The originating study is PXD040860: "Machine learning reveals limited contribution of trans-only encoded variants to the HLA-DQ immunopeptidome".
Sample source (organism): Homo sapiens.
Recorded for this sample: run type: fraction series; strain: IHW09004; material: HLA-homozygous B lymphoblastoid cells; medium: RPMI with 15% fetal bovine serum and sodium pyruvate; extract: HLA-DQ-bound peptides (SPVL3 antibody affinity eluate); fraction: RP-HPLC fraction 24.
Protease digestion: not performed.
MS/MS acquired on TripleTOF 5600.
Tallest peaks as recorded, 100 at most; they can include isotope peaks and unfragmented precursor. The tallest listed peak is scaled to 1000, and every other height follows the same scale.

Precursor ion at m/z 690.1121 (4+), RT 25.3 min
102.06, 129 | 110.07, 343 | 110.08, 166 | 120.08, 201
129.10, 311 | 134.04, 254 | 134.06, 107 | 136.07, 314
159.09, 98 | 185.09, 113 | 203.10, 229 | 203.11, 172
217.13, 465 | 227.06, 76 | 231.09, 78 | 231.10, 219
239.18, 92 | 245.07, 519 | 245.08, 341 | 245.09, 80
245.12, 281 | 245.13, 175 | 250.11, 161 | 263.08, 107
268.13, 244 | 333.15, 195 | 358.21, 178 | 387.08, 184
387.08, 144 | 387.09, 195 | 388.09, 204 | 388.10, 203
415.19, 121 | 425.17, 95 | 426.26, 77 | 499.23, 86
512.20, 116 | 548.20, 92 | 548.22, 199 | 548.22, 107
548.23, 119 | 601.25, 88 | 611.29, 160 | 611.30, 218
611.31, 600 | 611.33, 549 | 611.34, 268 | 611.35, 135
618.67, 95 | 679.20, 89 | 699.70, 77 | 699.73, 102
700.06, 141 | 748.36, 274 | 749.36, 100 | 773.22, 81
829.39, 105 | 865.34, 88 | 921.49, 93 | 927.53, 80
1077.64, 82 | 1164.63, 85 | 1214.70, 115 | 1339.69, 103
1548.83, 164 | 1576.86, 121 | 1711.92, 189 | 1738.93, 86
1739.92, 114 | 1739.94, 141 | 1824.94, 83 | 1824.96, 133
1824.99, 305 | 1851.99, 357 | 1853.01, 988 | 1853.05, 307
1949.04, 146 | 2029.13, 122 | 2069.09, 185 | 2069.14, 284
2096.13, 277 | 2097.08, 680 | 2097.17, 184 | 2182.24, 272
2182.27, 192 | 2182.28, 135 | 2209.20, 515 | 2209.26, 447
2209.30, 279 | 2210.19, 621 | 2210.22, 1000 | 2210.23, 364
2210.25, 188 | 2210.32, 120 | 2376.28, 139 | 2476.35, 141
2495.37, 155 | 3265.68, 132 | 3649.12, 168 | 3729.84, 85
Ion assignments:
* 134.04 = y1+
* 263.08 = y2+
* 548.22 = y5+
* 611.31 = b5+
* 748.36 = b6+
* 1164.63 = b9+
* 1576.86 = b12+
* 1739.92 = b13+
* 1853.01 = b14+
* 2097.08 = b16+
* 699.70 = b16+++
* 2210.22 = b17+
* 2495.37 = b20+
* 245.08 = y2-H2O+
* 2376.28 = b19-H2O+
* 1711.92 = a13+
* 1824.99 = a14+
* 2069.14 = a16+
* 358.21 = LPF internal
* 102.06 = imm E
* 110.07 = imm H
* 120.08 = imm F
* 136.07 = imm Y
* 749.36 = b6+ isotope
Rank 1: LPREDHLFRKFHYLPFLPSTED
Conf.: fairly confident
Modifications: none; Calculated monoisotopic mass: 2756.4075 Da; Mass error: +4.3 ppm; Intensity explained: 34%; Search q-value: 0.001; Residues the ladder does not order: L1-D5, L7-R9, K10-H12, P15-F16, P18-T20